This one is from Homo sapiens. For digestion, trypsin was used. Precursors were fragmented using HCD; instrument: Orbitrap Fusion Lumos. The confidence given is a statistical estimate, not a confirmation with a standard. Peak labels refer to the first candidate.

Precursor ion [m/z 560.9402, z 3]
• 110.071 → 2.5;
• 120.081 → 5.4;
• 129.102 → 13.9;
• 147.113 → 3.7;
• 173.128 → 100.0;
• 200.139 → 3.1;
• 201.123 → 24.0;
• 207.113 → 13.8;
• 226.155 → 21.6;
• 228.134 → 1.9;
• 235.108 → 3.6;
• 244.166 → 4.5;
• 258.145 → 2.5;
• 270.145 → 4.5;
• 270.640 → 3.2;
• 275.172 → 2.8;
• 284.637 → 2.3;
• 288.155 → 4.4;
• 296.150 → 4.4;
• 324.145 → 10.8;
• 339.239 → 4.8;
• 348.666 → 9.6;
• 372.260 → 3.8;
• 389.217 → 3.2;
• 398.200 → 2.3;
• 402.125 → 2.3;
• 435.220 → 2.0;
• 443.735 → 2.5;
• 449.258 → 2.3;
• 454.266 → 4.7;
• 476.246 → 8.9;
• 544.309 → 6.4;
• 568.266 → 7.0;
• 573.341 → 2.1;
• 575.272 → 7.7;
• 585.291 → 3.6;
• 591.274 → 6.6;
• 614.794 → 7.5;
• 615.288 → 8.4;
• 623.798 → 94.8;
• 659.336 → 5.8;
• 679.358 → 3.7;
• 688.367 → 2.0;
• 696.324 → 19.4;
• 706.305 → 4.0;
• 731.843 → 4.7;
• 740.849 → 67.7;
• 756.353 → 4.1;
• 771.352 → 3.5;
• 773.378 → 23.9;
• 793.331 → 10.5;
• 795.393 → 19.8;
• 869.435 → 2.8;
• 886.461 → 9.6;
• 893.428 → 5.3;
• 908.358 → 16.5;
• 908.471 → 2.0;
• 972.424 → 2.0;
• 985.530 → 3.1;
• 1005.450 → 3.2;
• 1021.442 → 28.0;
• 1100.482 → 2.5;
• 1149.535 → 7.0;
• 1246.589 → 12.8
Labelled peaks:
y1 +K: 147.113
y2 +Q: 275.172
y3 +N: 389.217
y4 +S: 476.246
y5 +D: 591.274
y6 +D: 706.305
y7 +S: 793.331
y8 +D: 908.358
y9 +L: 1021.442
y10 +K: 1149.535
y10(2+): 575.272
y11 +P: 1246.589
y11(2+): 623.798
y13(2+) +SF: 740.849
b2 +SL: 201.123
b3 +S: 288.155
b4 +F: 435.220
y1-H2O: 129.102
y2-NH3: 258.145
y11-H2O(2+): 614.794
y11-NH3(2+): 615.288
y13-H2O(2+): 731.843
b3-H2O: 270.145
a2: 173.128
int. SF-CO: 207.113
int. PK: 226.155
int. SF: 235.108
int. PKL: 339.239
int. PKLD: 454.266
immonium F: 120.081
Top candidate: SLSFPKLDSDDSNQK
P(correct): 0.99
Runners-up: none
PTMs: none
Matched intensity: 73%
Backbone bonds with an ion: 13 of 14
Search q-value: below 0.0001
Protein's organism: Homo sapiens
Order not shown by the fragments: S1-L2